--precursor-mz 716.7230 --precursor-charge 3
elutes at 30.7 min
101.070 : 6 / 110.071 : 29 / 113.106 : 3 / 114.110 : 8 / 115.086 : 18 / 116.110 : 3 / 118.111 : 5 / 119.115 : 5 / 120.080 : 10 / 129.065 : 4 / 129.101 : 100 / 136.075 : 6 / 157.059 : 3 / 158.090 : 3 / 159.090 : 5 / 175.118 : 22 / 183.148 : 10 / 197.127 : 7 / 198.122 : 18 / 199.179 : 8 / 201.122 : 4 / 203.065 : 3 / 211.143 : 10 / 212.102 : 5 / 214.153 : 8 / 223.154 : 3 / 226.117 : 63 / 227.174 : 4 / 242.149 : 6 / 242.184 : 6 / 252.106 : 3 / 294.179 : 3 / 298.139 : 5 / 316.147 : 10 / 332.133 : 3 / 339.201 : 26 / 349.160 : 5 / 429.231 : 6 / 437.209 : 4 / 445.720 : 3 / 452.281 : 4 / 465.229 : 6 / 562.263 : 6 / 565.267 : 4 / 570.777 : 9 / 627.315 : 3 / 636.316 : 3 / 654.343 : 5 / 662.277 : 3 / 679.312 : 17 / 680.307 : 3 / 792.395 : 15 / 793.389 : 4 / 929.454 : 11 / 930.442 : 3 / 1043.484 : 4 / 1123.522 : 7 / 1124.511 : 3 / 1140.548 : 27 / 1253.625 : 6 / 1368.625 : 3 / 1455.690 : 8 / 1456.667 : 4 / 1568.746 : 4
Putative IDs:
1. LKPQLLSDLPNHLNQFDR - 0.99
Modified residues: none
Monoisotopic mass: 2147.1487 Da
Measured neutral mass: 2147.147 Da
Assignments:
101.070  immonium Q
110.071  immonium H
120.080  immonium F
158.090  y1-NH3
175.118  y1
242.184  b2
298.139  LSD-H2O internal
316.147  LSD internal
339.201  PQL internal
349.160  PNH internal
429.231  LLSD internal
437.209  y3
452.281  PQLL internal
465.229  y7 2+
562.263  y9-NH3 2+
565.267  y4
570.777  y9 2+
627.315  y10 2+
654.343  PQLLSD internal
662.277  y5-NH3
679.312  y5
792.395  y6
929.454  y7
1043.484  y8
1123.522  y9-NH3
1140.548  y9
1253.625  y10
1455.690  y12
1568.746  y13

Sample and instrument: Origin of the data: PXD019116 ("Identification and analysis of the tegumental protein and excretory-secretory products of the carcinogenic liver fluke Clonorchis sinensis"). The study covers Rattus norvegicus and Clonorchis sinensis. Proteome characterisation of adult Clonorchis sinensis liver flukes, a carcinogenic parasite, to find excretory-secretory products, tegument proteins and outer surface proteins. Three fractions were each analysed once: 6-h culture supernatant, sequentially extracted tegument, and surface-biotinylated proteins purified by streptavidin. Digestion: trypsin. The experiment used LTQ Orbitrap Elite as its mass spectrometer.